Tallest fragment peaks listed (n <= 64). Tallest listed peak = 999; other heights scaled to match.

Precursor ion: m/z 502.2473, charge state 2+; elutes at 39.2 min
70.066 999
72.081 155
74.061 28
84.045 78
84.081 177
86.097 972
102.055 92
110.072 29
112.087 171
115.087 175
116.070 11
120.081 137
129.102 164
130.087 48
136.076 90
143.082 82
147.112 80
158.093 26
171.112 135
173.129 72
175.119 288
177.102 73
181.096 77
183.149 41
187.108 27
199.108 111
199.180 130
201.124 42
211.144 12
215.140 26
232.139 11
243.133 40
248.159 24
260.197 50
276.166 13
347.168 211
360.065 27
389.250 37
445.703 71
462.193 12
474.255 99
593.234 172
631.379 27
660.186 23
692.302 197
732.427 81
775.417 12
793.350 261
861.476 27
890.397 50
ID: IPTVMDGDR
Estimated probability: 0.99
PTMs: none; Monoisotopic mass: 1002.4804 Da; Intensity explained: 68%; Backbone bonds with an ion: 7 of 8; Neutral mass: 1002.480 Da; Order not fixed by the main ion series: G7-D8
Annotated peaks: imm(P) at 70.066, imm(V) at 72.081, imm(T) at 74.061, imm(L/I) at 86.097, imm(R-NH3) at 112.087, y1-NH3 at 158.093, int. PT-CO at 171.112, int. TV-CO at 173.129, y1 at 175.119, int. PT-H2O at 181.096, a2 at 183.149, int. PT at 199.108, int. TV at 201.124, b2 at 211.144, y3 at 347.168, y8++ at 445.703, y4 at 462.193, y5 at 593.234, y6 at 692.302, y7 at 793.350, y8 at 890.397

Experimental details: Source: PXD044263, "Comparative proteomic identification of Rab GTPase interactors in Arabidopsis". Sample source (organism): Arabidopsis thaliana. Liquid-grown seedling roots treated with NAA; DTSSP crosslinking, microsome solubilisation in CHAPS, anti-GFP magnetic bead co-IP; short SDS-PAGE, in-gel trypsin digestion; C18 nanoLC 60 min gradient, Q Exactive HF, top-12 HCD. Sample details: strain: Col-0; material: roots; treatment: naphthyl acetic acid; dose: 5 µM; time: 3 days after treatment (17 days growth); medium: 0.3x Murashige and Skoog, 1% sucrose, liquid; extract: anti-GFP co-immunoprecipitation of crosslinked microsomes. Digest: trypsin.